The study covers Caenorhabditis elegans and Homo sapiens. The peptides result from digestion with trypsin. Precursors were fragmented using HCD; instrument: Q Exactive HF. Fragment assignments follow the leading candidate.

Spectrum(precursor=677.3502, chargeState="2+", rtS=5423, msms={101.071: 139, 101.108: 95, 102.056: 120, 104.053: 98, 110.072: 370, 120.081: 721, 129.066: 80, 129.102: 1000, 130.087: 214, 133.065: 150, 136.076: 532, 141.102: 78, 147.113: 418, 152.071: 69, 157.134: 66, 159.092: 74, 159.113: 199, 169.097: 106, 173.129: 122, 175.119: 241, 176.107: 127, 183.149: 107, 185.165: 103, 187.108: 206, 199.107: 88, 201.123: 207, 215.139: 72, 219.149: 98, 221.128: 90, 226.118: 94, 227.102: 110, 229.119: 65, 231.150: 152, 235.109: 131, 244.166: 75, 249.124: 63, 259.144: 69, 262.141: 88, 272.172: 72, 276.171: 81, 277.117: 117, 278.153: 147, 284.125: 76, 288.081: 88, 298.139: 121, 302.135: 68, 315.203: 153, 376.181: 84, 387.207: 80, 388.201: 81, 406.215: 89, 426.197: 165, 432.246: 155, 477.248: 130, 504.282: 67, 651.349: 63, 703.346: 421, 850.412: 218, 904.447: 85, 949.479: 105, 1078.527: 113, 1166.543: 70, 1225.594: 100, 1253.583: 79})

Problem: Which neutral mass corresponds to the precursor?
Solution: Evaluating 2 × (m/z − 1.00728) gives 1352.686 Da.

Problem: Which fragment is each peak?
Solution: 147.113 [y1 +K] | 278.153 [y2 +M] | 406.215 [y3 +Q] | 477.248 [y4 +A] | 703.346 [y6 +PE] | 850.412 [y7 +F] | 949.479 [y8 +V] | 1078.527 [y9 +E] | 1225.594 [y10 +F] | 276.171 [b2 +KF] | 504.282 [b4 +EV] | 651.349 [b5 +F] | 129.102 [y1-H2O] | 130.087 [y1-NH3] | 388.201 [y3-H2O] | 259.144 [b2-NH3] | 387.207 [b3-H2O] | 101.108 [a1] | 298.139 [internal PEA] | 426.197 [internal PEAQ] | 101.071 [Q immonium] | 102.056 [E immonium] | 104.053 [M immonium] | 120.081 [F immonium]

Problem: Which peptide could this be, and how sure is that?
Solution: KFEVFPEAQMK
Est. probability: 99%
Next best: none close

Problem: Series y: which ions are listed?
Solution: y1, y2, y3, y4, y6, y7, y8, y9 and y10.

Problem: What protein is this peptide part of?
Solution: Uncharacterized protein F54D1.6 (F54D1.6, Q20762, Caenorhabditis elegans), residues 1113 to 1123.